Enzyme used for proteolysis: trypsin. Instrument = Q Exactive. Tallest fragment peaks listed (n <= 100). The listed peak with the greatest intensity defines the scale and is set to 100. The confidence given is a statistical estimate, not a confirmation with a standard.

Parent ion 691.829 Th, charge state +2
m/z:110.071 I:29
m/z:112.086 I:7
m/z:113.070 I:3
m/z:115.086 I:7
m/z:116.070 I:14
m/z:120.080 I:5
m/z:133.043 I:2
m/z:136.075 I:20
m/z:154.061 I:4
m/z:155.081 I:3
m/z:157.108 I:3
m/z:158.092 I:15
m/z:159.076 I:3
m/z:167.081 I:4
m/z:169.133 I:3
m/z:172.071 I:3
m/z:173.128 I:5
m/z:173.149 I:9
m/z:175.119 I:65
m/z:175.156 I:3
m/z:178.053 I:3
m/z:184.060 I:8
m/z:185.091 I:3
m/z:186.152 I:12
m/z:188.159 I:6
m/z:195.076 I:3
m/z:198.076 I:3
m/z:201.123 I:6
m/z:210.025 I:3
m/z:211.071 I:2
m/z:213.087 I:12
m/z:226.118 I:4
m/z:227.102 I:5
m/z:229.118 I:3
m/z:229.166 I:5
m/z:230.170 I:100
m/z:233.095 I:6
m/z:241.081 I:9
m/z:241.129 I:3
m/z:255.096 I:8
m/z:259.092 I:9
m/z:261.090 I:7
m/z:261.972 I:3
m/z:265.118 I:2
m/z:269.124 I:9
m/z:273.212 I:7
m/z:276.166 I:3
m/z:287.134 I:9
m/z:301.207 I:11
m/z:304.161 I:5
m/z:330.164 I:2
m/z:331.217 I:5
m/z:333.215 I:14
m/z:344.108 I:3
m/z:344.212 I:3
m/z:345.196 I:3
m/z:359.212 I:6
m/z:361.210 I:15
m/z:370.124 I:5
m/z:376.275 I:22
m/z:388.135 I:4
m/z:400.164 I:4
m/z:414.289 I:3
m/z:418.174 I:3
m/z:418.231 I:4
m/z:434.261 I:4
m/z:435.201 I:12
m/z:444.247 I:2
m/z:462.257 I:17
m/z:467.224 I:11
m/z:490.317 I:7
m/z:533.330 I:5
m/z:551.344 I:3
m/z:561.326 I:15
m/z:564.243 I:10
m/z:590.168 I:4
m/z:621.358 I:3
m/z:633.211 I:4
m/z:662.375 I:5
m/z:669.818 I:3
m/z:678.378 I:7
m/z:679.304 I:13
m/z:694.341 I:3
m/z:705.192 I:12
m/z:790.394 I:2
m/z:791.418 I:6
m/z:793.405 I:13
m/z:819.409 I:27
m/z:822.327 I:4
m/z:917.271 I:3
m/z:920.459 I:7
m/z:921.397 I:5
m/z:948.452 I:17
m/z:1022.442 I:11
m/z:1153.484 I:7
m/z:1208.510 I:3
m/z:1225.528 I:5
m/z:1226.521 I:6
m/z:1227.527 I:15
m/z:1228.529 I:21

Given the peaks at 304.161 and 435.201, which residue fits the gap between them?
Gap 131.040: methionine (M), residue mass 131.040.

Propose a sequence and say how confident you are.
(+229.16)-MTVEEQ(+0.98)MER (0.99)

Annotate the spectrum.
y1 175.119, y2 304.161, y3 435.201, y4 564.243, y6 822.327, y7 921.397, y8 1022.442, b1 361.210, b2 462.257, b3 561.326, b5 819.409, b6 948.452, y1-H2O 157.108, y1-NH3 158.092, y2-NH3 287.134, y3-NH3 418.174, b2-H2O 444.247, a1 333.215, a2 434.261, a3 533.330, a5 791.418, a6 920.459, TVE internal 330.164, EEQ(+0.98)-H2O internal 370.124, EEQ(+0.98) internal 388.135, imm. R-NH3 112.086, whole tag 230.170

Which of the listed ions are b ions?
b1, b2, b3, b5 and b6.

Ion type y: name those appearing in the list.
y1, y2, y3, y4, y6, y7 and y8.